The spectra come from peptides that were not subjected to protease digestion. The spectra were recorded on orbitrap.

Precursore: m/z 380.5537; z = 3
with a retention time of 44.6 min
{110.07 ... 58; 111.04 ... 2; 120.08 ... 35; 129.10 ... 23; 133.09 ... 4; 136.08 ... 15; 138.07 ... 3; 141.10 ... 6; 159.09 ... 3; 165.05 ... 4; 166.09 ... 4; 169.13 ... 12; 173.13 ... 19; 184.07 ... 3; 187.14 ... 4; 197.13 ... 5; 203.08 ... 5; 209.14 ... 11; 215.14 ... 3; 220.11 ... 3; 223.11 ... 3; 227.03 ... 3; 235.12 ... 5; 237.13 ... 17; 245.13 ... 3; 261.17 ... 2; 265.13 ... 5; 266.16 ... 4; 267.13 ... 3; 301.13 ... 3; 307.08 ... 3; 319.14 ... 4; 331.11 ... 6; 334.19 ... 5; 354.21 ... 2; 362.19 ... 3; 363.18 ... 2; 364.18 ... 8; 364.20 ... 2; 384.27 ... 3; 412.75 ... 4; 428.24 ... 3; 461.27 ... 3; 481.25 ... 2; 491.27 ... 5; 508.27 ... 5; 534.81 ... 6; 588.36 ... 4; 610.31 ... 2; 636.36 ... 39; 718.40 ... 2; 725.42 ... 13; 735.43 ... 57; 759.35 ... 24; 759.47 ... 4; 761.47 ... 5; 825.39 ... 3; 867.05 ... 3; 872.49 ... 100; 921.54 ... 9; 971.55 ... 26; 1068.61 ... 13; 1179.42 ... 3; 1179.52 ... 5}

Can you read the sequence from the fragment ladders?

The precursor has m/z 380.5537 and charge 3+, which gives a neutral mass of 1138.639 Da.

Reading from the C-terminal end, the y series starts at water plus a proton (19.018):
y1 166.09: +147.07 = F
y3 508.27: +342.18 = possibly R + W (order not shown)
y4 636.36: +128.09 = K
y5 735.43: +99.07 = V
y6 872.49: +137.06 = H
y7 971.55: +99.06 = V
y8 1068.61: +97.06 = P
From the final y ion to the whole peptide (MH+): 71.04 = A

The steps fix APVHVK[342.18]F, where a mass stands for residues that they leave open.

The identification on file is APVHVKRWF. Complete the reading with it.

342.18 = RW (calculated 342.180)
Calculated mass 1138.640 Da; observed 1138.639 Da.

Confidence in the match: almost certain
Peak assignments: {"H immonium": 110.07, "F immonium": 120.08, "a2": 141.10, "W immonium": 159.09, "y1": 166.09, "int(PV-CO)": 169.13, "int(PV)": 197.13, "int(VH-CO)": 209.14, "int(VH)": 237.13, "int(PVH)": 334.19, "int(VKR)": 384.27, "y6-NH3²⁺": 428.24, "y3": 508.27, "y8²⁺": 534.81, "y4": 636.36, "y5-NH3": 718.40, "y5": 735.43, "y6": 872.49, "y7": 971.55, "y8": 1068.61}